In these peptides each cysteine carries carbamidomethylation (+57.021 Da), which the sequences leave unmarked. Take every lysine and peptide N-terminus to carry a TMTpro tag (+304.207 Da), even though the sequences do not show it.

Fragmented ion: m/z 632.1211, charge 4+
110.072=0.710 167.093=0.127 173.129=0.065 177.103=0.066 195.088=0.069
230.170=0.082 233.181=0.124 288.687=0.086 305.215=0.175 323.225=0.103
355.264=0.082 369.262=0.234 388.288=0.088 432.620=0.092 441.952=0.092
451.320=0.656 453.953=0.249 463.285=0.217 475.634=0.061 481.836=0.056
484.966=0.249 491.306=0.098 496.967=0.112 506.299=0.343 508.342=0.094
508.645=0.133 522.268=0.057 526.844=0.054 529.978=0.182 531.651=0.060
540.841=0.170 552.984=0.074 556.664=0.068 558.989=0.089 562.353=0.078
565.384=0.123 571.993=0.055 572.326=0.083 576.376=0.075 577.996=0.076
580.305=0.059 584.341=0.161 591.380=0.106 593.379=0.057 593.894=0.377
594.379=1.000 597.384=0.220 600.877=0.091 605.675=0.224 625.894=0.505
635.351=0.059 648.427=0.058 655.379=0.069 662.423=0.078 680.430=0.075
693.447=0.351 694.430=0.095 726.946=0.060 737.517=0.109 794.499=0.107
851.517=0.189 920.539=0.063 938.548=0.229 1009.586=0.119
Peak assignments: 451.320 is y1, 594.379 is y2, 693.447 is y3, 794.499 is y4, 851.517 is y5, 938.548 is y6, 1009.586 is y7, 737.517 is b1, 369.262 is b1²⁺, 491.306 is b3²⁺, 540.841 is b4²⁺, 597.384 is b5²⁺, 625.894 is b6²⁺, 463.285 is b7³⁺, 506.299 is b8³⁺, 529.978 is b9³⁺, 558.989 is b10³⁺, 577.996 is b11³⁺, 288.687 is y2-H2O²⁺, 920.539 is y6-H2O, 167.093 is GH-CO internal, 195.088 is GH internal, 110.072 is Imm-H, 305.215 is tag ion
Suggested sequence: KPM(ox)VLGHEASGTVE(me)K, 90%
Mods: oxidation on M3 and methylation on E14
Calculated monoisotopic mass: 2524.4505 Da
Precursor error: +1.9 ppm
Organism: Homo sapiens
Neutral mass: 2524.455 Da
Residues the ladder does not order: P2-M3

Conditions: Taxonomy: Homo sapiens. Conditions of this sample: material: cells; health: childhood B cell precursor acute lymphoblastic leukemia; extract: soluble protein after heat treatment; fraction: 55. Protein cleavage by trypsin. The mass spectrometer used was Q Exactive HF, with HCD as the fragmentation method.